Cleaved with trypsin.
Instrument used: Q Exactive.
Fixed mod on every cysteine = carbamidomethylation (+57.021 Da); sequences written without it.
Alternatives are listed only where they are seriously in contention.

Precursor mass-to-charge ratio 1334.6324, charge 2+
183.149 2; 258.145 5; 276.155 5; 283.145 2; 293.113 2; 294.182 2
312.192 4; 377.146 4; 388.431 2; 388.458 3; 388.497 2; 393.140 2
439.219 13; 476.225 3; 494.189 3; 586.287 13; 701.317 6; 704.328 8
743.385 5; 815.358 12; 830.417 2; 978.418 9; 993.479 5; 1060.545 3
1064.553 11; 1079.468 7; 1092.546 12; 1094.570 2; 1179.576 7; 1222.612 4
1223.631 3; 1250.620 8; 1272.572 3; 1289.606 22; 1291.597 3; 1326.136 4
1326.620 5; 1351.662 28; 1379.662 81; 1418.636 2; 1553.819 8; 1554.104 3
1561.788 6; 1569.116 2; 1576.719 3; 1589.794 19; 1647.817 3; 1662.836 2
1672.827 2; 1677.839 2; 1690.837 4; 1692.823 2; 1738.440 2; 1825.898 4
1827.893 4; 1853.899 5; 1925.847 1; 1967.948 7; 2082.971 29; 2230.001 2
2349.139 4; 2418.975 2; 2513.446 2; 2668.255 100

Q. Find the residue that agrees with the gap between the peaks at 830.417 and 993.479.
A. Observed 163.062, residue mass 163.063, matched to tyrosine (Y).

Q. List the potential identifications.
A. FGDRPAVSYVSAEPLTYNDFYEK (confidence 99%)

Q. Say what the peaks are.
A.
| m/z | ion |
|---|---|
| 258.145 | y2-H2O |
| 276.155 | y2 |
| 293.113 | int YE |
| 294.182 | int PLT-H2O |
| 312.192 | int PLT |
| 377.146 | int NDF |
| 393.140 | int YND |
| 439.219 | y3 |
| 476.225 | b4 |
| 494.189 | int TYND |
| 586.287 | y4 |
| 701.317 | y5 |
| 704.328 | int PLTYND |
| 743.385 | b7 |
| 815.358 | y6 |
| 830.417 | b8 |
| 978.418 | y7 |
| 993.479 | b9 |
| 1064.553 | a10 |
| 1079.468 | y8 |
| 1092.546 | b10 |
| 1179.576 | b11 |
| 1250.620 | b12 |
| 1272.572 | y10-NH3 |
| 1289.606 | y10 |
| 1351.662 | a13 |
| 1379.662 | b13 |
| 1418.636 | y11 |
| 1576.719 | y13 |
| 1589.794 | b15 |
| 1672.827 | b16-H2O |
| 1690.837 | b16 |
| 1853.899 | b17 |
| 1967.948 | b18 |
| 2082.971 | b19 |
| 2349.139 | y20 |
| 2668.255 | parent |

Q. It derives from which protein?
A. AMP-binding enzyme (FUT82_16200, A0A0B7GZZ9, Treponema phagedenis), residues 23 to 45.

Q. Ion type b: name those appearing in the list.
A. b4, b7, b8, b9, b10, b11, b12, b13, b15, b16, b17, b18 and b19.

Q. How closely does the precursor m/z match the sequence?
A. Since the calculated m/z is 1334.6319, the error works out to +0.4 ppm.